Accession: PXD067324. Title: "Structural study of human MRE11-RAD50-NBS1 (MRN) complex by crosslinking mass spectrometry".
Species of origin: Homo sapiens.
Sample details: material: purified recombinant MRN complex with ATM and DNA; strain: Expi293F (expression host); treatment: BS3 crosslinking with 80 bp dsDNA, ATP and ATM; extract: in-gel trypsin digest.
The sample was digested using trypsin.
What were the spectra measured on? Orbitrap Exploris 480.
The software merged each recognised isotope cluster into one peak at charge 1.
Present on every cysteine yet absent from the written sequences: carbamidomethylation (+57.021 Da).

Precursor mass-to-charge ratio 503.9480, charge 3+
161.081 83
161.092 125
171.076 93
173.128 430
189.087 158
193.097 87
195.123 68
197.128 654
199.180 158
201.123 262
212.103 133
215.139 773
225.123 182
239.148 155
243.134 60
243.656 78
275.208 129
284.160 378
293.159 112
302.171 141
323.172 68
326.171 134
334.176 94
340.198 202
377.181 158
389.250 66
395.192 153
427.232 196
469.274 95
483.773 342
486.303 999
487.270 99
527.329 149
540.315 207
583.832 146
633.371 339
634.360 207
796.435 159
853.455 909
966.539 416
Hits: {"ELTSLLGYFPNKK": 0.99}
Chemical formula: C71H112N16O20
Precursor error: -1.1 ppm
Matched intensity: 79%
Bonds covered: 10 of 12
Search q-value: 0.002
Neutral mass: 1508.822 Da
Labelled peaks: 161.09 = int. TS-28, 171.08 = int. TS-18, 173.13 = int. SL-28, 189.09 = int. TS, 201.12 = int. SL, 212.10 = int. PN, 215.14 = a2, 225.12 = b2-18, 243.13 = b2, 243.66 = y4^2+, 275.21 = y2, 284.16 = int. LTS-18, 302.17 = int. LTS, 326.17 = b3-18, 334.18 = int. LGY, 340.20 = int. PNK, 389.25 = y3, 427.23 = y7^2+, 469.27 = y4-17, 483.77 = y8^2+, 486.30 = y4, 540.32 = y9^2+, 583.83 = y10^2+, 633.37 = y5, 634.36 = y11^2+, 796.44 = y6, 853.46 = y7, 966.54 = y8